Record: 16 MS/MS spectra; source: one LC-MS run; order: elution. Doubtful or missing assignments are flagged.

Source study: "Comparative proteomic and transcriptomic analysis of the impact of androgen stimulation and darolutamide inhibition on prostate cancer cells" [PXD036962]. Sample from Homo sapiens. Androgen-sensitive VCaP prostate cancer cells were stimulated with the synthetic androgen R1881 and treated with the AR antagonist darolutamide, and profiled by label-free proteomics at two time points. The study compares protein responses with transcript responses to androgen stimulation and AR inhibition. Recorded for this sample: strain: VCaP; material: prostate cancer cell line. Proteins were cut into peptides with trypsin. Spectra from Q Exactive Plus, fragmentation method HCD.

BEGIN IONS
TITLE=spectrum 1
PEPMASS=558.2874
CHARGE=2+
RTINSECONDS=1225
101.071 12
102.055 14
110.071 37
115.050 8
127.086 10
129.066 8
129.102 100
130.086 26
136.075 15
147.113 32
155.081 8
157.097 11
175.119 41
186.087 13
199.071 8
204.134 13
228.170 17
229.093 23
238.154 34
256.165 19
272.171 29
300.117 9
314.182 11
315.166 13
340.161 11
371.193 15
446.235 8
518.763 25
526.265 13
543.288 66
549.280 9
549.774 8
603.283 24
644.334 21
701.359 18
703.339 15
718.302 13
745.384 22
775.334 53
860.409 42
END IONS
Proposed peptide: (fo)-KVDTTPNQGK, probability 0.85
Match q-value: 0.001
Labelled peaks: 101.071 Q immonium | 129.102 a1+ | 130.086 y1-NH3+ | 147.113 y1+ | 157.097 b1+ | 186.087 int. QG | 204.134 y2+ | 228.170 a2+ | 238.154 b2-H2O+ | 256.165 b2+ | 314.182 y3-H2O+ | 315.166 y3-NH3+ | 340.161 int. PNQ | 371.193 b3+ | 446.235 y4+ | 526.265 y5-NH3+ | 543.288 y5+ | 549.280 p-H2O++ | 549.774 p-NH3++ | 644.334 y6+ | 745.384 y7+ | 860.409 y8+

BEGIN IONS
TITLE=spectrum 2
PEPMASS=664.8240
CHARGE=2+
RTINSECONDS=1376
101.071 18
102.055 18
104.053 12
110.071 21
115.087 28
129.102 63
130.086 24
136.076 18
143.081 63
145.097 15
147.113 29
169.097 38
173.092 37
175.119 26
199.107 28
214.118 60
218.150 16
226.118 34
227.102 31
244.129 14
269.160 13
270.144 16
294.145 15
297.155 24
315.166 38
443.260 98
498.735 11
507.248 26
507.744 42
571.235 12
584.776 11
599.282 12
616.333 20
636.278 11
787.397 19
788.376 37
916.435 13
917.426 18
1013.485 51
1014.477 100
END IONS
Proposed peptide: AAATPESQEPQAK isolated at M+1, probability 0.55; or AAATPESQ(deam)EPQAK, probability 0.30
Either deamidation, or the instrument picked a heavier isotope.
Labelled peaks, taking the likeliest candidate: 101.071 Q immonium | 102.055 E immonium | 115.087 a2+ | 129.102 y1-H2O+ | 130.086 y1-NH3+ | 143.081 b2+ | 145.097 int. AT-CO | 147.113 y1+ | 173.092 int. AT | 199.107 int. TP | 214.118 b3+ | 218.150 y2+ | 226.118 int. PQ | 227.102 int. PE | 244.129 int. AAT | 270.144 int. ATP | 297.155 b4-H2O+ | 315.166 b4+ | 443.260 y4+ | 498.735 y9-NH3++ | 507.248 y9++ | 571.235 int. PESQE | 584.776 y11-NH3++ | 787.397 y7+ | 916.435 y8+ | 1013.485 y9+

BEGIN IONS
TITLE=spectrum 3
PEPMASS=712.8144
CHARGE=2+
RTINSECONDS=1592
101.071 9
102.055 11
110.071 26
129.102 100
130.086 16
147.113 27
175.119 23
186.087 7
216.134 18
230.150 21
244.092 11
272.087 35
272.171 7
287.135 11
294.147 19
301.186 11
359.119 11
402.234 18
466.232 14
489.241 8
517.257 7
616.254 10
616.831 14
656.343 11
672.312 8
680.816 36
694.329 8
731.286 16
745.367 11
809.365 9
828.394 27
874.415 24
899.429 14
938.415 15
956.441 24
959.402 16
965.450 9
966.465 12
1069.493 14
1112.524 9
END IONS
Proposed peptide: (fo)-GDASKEDIDTAM(ox)K, probability 0.90
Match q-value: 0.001
Labelled peaks: 102.055 E immonium | 129.102 y1-H2O+ | 130.086 y1-NH3+ | 147.113 y1+ | 230.150 y2-CH4SO+ | 244.092 a3+ | 272.087 b3+ | 294.147 y2+ | 301.186 y3-CH4SO+ | 359.119 b4+ | 402.234 y4-CH4SO+ | 466.232 y4+ | 517.257 y5-CH4SO+ | 616.254 b6+ | 680.816 p-CH4SO++ | 731.286 b7+ | 745.367 y7-CH4SO+ | 809.365 y7+ | 874.415 y8-CH4SO+ | 938.415 y8+ | 959.402 b9+

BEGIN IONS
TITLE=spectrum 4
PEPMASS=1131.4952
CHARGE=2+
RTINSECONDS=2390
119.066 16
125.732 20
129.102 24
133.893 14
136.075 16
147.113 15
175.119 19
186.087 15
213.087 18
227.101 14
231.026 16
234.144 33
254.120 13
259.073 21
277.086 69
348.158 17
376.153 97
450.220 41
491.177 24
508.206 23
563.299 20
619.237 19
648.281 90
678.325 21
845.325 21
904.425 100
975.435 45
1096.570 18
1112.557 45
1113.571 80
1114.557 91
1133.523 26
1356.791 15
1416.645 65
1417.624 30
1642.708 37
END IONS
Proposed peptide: M(ox)EVDQPEPADTQPEDISESK isolated at M+1, probability 0.99
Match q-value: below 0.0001
Labelled peaks: 129.102 y1-H2O+ | 147.113 y1+ | 213.087 b2-CH4SO+ | 227.101 int. PE | 234.144 y2+ | 259.073 b2-H2O+ | 277.086 b2+ | 348.158 a3+ | 376.153 b3+ | 450.220 y4+ | 491.177 b4+ | 563.299 y5+ | 619.237 b5+ | 678.325 y6+ | 845.325 b7+ | 904.425 y8+ | 1133.523 y10+ | 1416.645 y13+

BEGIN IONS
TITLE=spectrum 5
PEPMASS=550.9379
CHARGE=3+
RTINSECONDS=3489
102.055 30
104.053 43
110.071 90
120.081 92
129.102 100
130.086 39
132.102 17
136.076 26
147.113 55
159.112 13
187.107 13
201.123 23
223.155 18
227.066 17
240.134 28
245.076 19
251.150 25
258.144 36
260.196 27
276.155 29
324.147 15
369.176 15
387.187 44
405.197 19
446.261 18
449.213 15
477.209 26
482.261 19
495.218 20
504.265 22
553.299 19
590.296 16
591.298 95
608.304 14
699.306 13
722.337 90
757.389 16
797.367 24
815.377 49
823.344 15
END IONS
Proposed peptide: EKELAEDIMSVEEK isolated at M+1, probability 0.99
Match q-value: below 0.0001
Labelled peaks: 102.055 a1+ | 104.053 M immonium | 129.102 y1-H2O+ | 130.086 y1-NH3+ | 147.113 y1+ | 159.112 int. SV-CO | 187.107 int. SV | 227.066 int. ED-H2O | 240.134 b2-H2O+ | 245.076 int. ED | 258.144 b2+ | 276.155 y2+ | 369.176 b3-H2O+ | 387.187 b3+ | 405.197 y3+ | 482.261 b4-H2O+ | 504.265 y4+ | 553.299 b5-H2O+ | 591.298 y5+ | 722.337 y6+ | 797.367 b7-H2O+ | 815.377 b7+

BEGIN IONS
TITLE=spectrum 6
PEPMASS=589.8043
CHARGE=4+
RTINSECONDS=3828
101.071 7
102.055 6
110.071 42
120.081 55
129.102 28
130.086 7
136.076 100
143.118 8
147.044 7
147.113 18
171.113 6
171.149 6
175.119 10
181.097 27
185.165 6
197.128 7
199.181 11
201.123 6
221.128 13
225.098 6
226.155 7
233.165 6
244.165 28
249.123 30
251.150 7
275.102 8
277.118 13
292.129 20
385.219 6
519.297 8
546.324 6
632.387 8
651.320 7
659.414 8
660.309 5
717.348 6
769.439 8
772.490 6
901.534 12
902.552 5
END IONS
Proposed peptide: YQLGSSFHSHLSELHIFQPK isolated at M+1, probability 0.90
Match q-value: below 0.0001
Labelled peaks: 101.071 Q immonium | 102.055 E immonium | 110.071 H immonium | 120.081 F immonium | 129.102 y1-H2O+ | 130.086 y1-NH3+ | 136.076 Y immonium | 143.118 int. LG-CO | 147.113 y1+ | 171.113 int. LG | 201.123 int. LS | 225.098 int. HS | 226.155 y2-H2O+ | 244.165 y2+ | 251.150 int. HL | 275.102 b2-NH3+ | 292.129 b2+ | 385.219 y6++ | 519.297 y4+ | 632.387 y5+ | 769.439 y6+

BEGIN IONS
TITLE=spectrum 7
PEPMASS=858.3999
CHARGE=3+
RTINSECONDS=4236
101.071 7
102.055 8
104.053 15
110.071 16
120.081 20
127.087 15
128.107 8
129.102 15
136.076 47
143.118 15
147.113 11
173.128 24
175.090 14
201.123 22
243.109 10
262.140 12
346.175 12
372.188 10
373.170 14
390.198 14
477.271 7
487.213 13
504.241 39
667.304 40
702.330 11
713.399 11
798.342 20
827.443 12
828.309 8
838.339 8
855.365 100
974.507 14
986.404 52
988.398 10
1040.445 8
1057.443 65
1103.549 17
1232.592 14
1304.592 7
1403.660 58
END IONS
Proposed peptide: no confident match

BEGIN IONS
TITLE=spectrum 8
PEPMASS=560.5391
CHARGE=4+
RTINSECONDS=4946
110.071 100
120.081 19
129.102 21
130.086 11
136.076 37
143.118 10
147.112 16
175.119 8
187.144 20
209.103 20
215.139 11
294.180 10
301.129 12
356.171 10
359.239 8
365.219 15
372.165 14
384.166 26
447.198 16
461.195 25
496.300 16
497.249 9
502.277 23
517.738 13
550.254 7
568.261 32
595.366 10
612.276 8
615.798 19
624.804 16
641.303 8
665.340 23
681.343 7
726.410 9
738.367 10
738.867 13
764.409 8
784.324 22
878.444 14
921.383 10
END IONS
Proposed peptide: (fo)-FAHIDGDHLTLLNVYHAFK, probability 0.75
Labelled peaks: 110.071 H immonium | 120.081 F immonium | 129.102 y1-H2O+ | 130.086 y1-NH3+ | 136.076 Y immonium | 147.112 y1+ | 187.144 int. LT-CO | 209.103 int. AH | 215.139 int. LT | 294.180 y2+ | 301.129 int. YH | 356.171 a3+ | 365.219 y3+ | 372.165 int. YHA | 384.166 b3+ | 461.195 b8++ | 497.249 b4+ | 502.277 y4+ | 517.738 b9++ | 568.261 b10++ | 612.276 b5+ | 615.798 b11-H2O++ | 624.804 b11++ | 665.340 y5+ | 681.343 b12++ | 738.367 b13++ | 738.867 b13++ isotope | 764.409 y6+ | 784.324 b7+ | 878.444 y7+ | 921.383 b8+

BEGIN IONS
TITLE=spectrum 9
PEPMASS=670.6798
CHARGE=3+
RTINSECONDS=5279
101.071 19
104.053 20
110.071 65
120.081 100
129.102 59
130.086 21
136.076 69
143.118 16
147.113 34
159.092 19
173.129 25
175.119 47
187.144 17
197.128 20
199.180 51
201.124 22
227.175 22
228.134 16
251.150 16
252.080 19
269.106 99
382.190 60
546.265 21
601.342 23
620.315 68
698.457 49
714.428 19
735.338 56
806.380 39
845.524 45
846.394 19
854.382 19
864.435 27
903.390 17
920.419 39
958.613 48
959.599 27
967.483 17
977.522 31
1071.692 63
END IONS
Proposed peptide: EALGHWLGLLNADGW(diox)IGR, probability 0.35
Labelled peaks: 110.071 H immonium | 159.092 W immonium | 175.119 y1+ | 546.265 y4-NH3+ | 620.315 y5+ | 735.338 y6+ | 806.380 y7+ | 864.435 b8+ | 903.390 y8-NH3+ | 920.419 y8+ | 977.522 b9+

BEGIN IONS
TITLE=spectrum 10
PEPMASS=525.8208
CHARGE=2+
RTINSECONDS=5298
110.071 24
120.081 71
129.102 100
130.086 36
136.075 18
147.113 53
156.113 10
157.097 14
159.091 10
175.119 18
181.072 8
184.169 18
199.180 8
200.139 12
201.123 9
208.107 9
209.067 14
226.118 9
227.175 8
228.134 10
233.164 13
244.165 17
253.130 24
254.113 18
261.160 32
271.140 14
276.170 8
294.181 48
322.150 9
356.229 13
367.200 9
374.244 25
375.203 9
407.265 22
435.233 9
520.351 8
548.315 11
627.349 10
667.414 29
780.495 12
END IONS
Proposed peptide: (fo)-KNIFLLFK, probability 0.90
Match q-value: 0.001
Labelled peaks: 120.081 F immonium | 129.102 a1+ | 130.086 y1-NH3+ | 147.113 y1+ | 157.097 b1+ | 199.180 int. LL-CO | 200.139 int. NI-CO | 227.175 int. LL | 228.134 int. NI | 233.164 int. IF-CO | 253.130 b2-H2O+ | 254.113 b2-NH3+ | 261.160 int. IF | 271.140 b2+ | 276.170 y2-H2O+ | 294.181 y2+ | 356.229 a3+ | 367.200 b3-NH3+ | 374.244 int. IFL | 375.203 int. NIF | 407.265 y3+ | 520.351 y4+ | 627.349 b5-NH3+ | 667.414 y5+ | 780.495 y6+

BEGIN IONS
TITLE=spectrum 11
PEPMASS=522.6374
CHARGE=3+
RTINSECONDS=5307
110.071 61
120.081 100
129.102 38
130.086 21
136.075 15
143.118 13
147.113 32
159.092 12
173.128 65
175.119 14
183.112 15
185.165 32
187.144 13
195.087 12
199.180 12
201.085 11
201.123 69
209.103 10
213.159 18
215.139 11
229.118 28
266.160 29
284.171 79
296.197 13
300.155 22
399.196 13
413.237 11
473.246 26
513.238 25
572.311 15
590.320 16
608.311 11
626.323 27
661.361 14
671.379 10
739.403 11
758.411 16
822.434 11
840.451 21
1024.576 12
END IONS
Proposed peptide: ISIVEALTLLNN(deam)HK, probability 0.95
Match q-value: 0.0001
Labelled peaks: 110.071 H immonium | 129.102 y1-H2O+ | 130.086 y1-NH3+ | 147.113 y1+ | 173.128 a2+ | 183.112 b2-H2O+ | 185.165 int. IV-CO | 187.144 int. LT-CO | 201.085 int. EA | 201.123 b2+ | 213.159 int. IV | 215.139 int. LT | 229.118 int. VE | 266.160 y2-H2O+ | 284.171 y2+ | 296.197 b3-H2O+ | 300.155 int. VEA | 399.196 y3+ | 413.237 int. IVEA | 513.238 y4+ | 626.323 y5+ | 739.403 y6+ | 822.434 y7-H2O+ | 840.451 y7+ | 1024.576 y9+

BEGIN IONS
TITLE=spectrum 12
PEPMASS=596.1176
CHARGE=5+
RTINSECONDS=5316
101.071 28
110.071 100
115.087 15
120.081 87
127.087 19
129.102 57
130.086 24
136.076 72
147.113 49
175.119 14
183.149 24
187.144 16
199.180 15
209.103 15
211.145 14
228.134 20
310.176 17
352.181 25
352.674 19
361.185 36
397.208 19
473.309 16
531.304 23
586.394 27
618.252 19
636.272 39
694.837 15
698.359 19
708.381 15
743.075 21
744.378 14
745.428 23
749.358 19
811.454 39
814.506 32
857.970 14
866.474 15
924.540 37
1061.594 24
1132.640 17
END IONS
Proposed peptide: GPDHQTILFNHGAVQNIAHLLTSLSYK isolated at M+2, probability 0.95
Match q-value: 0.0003
Labelled peaks: 101.071 Q immonium | 110.071 H immonium | 120.081 F immonium | 127.087 a2+ | 129.102 y1-H2O+ | 130.086 y1-NH3+ | 136.076 Y immonium | 147.113 y1+ | 209.103 int. AH | 228.134 int. VQ | 310.176 y2+ | 397.208 y3+ | 531.304 y9++ | 636.272 b6+ | 694.837 b13++ | 744.378 b14++ | 749.358 b7+ | 811.454 y7+ | 857.970 y16++ | 924.540 y8+ | 1061.594 y9+ | 1132.640 y10+

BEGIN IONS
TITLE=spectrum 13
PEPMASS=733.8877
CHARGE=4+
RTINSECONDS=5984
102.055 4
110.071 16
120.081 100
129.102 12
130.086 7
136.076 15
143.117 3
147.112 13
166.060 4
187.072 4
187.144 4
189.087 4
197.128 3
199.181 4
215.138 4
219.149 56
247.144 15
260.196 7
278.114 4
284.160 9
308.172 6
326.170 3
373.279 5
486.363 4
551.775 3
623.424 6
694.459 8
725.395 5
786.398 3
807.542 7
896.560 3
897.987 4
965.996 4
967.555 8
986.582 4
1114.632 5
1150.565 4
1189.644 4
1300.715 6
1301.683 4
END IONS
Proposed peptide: FVSTLIDSHPDIASFGEFC(cam)LAHLLLK isolated at M+2, probability 0.90
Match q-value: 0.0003
Labelled peaks: 102.055 E immonium | 110.071 H immonium | 120.081 F immonium | 129.102 y1-H2O+ | 130.086 y1-NH3+ | 147.112 y1+ | 187.072 int. GE | 187.144 y3++ | 189.087 int. ST | 197.128 int. TL-H2O | 215.138 int. TL | 219.149 a2+ | 247.144 b2+ | 260.196 y2+ | 326.170 int. PDI | 373.279 y3+ | 486.363 y4+ | 623.424 y5+ | 694.459 y6+ | 807.542 y7+ | 965.996 y17++ | 1114.632 y9+ | 1300.715 y11+

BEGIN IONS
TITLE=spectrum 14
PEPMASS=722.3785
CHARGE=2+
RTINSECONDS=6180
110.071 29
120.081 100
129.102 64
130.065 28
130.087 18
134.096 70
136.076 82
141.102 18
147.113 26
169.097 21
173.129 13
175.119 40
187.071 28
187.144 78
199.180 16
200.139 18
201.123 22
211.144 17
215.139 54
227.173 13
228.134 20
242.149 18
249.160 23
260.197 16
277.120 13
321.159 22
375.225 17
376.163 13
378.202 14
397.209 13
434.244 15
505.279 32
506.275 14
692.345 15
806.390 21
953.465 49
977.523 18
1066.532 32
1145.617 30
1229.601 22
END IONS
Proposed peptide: TLYLFNWIW(diox)R, probability 0.90
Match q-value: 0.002
Labelled peaks: 120.081 F immonium | 136.076 Y immonium | 175.119 y1+ | 187.144 a2+ | 215.139 b2+ | 376.163 y2-NH3+ | 378.202 b3+ | 506.275 y3+ | 692.345 y4+ | 806.390 y5+ | 953.465 y6+ | 1066.532 y7+ | 1229.601 y8+

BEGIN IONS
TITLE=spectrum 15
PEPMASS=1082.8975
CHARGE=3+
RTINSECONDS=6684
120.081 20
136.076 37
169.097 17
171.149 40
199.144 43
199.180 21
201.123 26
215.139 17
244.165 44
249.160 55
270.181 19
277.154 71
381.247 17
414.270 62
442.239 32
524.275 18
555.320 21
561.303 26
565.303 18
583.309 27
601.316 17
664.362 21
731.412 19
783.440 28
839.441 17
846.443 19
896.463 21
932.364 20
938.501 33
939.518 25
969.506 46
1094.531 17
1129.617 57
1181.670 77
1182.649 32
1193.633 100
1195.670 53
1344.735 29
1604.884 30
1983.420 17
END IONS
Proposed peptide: VVATESLVFLAEQFEFLQ(deam)PHLDAVM(ox)PAVK isolated at M+1, probability 0.35; or VVATESLVFLAEQ(deam)FEFLQPHLDAVM(ox)PAVK isolated at M+1, probability 0.30; or VVATESLVFLAEQFEFLQPHLDAVM(ox)PAVK isolated at M+2, probability 0.25
Either deamidation, or the instrument picked a heavier isotope.
Labelled peaks, taking the likeliest candidate: 120.081 F immonium | 171.149 a2+ | 199.144 b2+ | 270.181 b3+ | 414.270 y4+ | 561.303 y5+ | 731.412 y7+ | 846.443 y8+ | 1193.633 y11+

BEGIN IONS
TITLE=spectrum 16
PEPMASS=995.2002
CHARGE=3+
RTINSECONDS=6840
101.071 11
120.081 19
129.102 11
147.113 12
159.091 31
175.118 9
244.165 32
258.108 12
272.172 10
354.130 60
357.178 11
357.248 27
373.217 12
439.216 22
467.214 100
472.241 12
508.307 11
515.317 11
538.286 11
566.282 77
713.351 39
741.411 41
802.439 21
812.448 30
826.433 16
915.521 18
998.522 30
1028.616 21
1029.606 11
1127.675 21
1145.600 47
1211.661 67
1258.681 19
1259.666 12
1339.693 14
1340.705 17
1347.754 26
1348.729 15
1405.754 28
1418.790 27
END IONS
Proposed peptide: KALEPALSDISVDWFVPDTVEALLTPR isolated at M+1, probability 0.60
Labelled peaks: 120.081 F immonium | 159.091 W immonium | 175.118 y1+ | 272.172 y2+ | 373.217 y3+ | 1211.661 y11+ | 1339.693 b13+ | 1340.705 b13+ isotope